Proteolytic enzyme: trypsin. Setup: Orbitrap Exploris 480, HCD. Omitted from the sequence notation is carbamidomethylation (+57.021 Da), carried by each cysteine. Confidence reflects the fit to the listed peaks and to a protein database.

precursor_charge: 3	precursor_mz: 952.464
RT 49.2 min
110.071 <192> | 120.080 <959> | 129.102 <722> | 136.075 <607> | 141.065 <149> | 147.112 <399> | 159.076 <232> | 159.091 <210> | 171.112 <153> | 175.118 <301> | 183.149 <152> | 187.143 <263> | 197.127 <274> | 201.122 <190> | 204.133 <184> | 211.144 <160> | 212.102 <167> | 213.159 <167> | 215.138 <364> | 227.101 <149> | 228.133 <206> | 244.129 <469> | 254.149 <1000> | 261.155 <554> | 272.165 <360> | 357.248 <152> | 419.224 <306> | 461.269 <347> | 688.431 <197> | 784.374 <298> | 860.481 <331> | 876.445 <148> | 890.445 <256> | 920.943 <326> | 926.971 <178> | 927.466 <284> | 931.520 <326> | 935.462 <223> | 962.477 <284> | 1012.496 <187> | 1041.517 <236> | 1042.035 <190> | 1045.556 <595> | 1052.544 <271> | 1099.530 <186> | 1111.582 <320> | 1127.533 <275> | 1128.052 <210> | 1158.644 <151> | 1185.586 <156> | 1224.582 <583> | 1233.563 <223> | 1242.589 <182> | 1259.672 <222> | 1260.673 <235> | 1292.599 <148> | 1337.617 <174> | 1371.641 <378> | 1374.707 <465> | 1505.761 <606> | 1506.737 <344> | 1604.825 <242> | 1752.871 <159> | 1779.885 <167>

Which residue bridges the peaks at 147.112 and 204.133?
Here the gap is 57.021, a match for glycine (G) with its residue mass of 57.021.

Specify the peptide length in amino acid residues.
It contains 29 residues.

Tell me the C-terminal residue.
K, lysine.

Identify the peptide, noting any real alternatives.
GTLTDNGDGTATFVMDTLNAGDKVSIGGK
Estimated confidence: confident, 99%

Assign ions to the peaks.
147.112 -> y1; 204.133 -> y2; 261.155 -> y3; 461.269 -> y5; 688.431 -> y7; 860.481 -> y9; 931.520 -> y10; 1045.556 -> y11; 1158.644 -> y12; 1259.672 -> y13; 1374.707 -> y14; 1505.761 -> y15; 1604.825 -> y16; 876.445 -> y17^2; 926.971 -> y18^2; 962.477 -> y19^2; 1041.517 -> y21^2; 1127.533 -> y23^2; 1292.599 -> y26^2; 159.076 -> b2; 272.165 -> b3; 129.102 -> y1-18; 244.129 -> y3-17; 1233.563 -> y25-17^2; 141.065 -> b2-18; 254.149 -> b3-18; 171.112 -> int. IG; 187.143 -> int. TL-28; 197.127 -> int. TL-18; 201.122 -> int. SI; 215.138 -> int. TL; 228.133 -> int. LN; 419.224 -> int. ATFV; 120.080 -> imm(F); 927.466 -> y18^2 isotope; 1260.673 -> y13 isotope